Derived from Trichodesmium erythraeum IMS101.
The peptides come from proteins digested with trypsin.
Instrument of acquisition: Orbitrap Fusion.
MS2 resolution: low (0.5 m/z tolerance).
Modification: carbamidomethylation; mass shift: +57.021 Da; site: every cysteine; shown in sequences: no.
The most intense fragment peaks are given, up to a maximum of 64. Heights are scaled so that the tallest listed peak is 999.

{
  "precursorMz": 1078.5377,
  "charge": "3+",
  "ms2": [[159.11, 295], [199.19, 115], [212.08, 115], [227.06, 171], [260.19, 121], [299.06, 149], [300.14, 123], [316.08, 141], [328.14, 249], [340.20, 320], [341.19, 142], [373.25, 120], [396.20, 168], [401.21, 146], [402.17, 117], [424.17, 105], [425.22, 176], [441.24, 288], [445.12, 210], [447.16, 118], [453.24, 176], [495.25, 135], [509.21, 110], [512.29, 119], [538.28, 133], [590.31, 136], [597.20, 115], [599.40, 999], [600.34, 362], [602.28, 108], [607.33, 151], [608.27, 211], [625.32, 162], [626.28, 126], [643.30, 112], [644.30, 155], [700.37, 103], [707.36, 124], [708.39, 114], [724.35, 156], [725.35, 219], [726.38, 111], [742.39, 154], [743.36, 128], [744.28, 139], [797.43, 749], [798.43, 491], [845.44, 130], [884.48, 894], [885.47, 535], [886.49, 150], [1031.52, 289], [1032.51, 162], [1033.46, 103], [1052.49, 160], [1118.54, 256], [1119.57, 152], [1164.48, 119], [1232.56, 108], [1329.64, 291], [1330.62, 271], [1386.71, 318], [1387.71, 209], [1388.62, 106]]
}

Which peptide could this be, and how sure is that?
VGGNITTVSQGEFLWEEGPNSFSPTPELLK
P(correct): 0.99

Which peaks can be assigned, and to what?
159.11: imm. W, 260.19: y2, 328.14: b4, 373.25: y3, 424.17: b5-NH3, 441.24: b5, 599.40: y5, 600.34: y5 13C, 625.32: b7-H2O, 643.30: b7, 700.37: y6, 724.35: b8-H2O, 725.35: b8-NH3, 726.38: b8-NH3 13C, 742.39: b8, 797.43: y7, 798.43: y7 13C, 884.48: y8, 885.47: y8 13C, 1031.52: y9, 1032.51: y9 13C, 1118.54: y10, 1119.57: y10 13C, 1232.56: y11, 1329.64: y12, 1330.62: y12 13C, 1386.71: y13, 1387.71: y13 13C

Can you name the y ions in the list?
y2, y3, y5, y6, y7, y8, y9, y10, y11, y12 and y13.

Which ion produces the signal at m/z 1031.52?
The ion y9 gives the peak at m/z 1031.52; it corresponds to the last 9 residues (FSPTPELLK), charge 1+.

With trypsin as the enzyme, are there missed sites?
No.

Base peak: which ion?
The identity of the m/z 599.40 peak is y5: the last 5 residues (PELLK), charge 1+.